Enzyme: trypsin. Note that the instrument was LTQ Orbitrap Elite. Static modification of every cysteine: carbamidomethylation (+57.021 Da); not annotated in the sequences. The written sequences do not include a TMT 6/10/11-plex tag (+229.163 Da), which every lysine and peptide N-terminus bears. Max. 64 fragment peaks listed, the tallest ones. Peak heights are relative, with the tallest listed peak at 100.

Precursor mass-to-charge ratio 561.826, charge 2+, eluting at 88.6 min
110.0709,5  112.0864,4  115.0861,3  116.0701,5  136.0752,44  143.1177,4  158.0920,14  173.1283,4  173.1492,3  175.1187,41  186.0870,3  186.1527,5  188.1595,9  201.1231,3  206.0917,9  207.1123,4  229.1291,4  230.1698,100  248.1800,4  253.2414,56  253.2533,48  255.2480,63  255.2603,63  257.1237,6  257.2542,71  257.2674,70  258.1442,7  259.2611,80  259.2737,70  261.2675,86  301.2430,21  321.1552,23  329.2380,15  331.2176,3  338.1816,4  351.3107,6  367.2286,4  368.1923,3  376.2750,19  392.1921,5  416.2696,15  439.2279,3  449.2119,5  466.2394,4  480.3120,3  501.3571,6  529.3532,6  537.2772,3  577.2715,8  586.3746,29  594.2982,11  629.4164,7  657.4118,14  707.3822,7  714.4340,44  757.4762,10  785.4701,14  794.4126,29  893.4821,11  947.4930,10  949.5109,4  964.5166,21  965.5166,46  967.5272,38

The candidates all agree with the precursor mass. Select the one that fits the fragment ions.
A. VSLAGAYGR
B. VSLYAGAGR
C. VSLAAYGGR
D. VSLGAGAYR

Which one? D, VSLGAGAYR.

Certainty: high
Identified fragments: 112.0864 is R-NH3 immonium; 136.0752 is Y immonium; 158.0920 is y1-NH3; 175.1187 is y1; 186.0870 is internal GAG; 230.1698 is tag ion; 257.1237 is internal GAGA; 258.1442 is internal SLG; 301.2430 is a1; 321.1552 is y2-NH3; 329.2380 is b1; 338.1816 is y2; 392.1921 is y3-NH3; 416.2696 is b2; 449.2119 is y4-NH3; 466.2394 is y4; 501.3571 is a3; 529.3532 is b3; 537.2772 is y5; 577.2715 is y6-NH3; 586.3746 is b4; 594.2982 is y6; 629.4164 is a5; 657.4118 is b5; 707.3822 is y7; 714.4340 is b6; 757.4762 is a7; 785.4701 is b7; 794.4126 is y8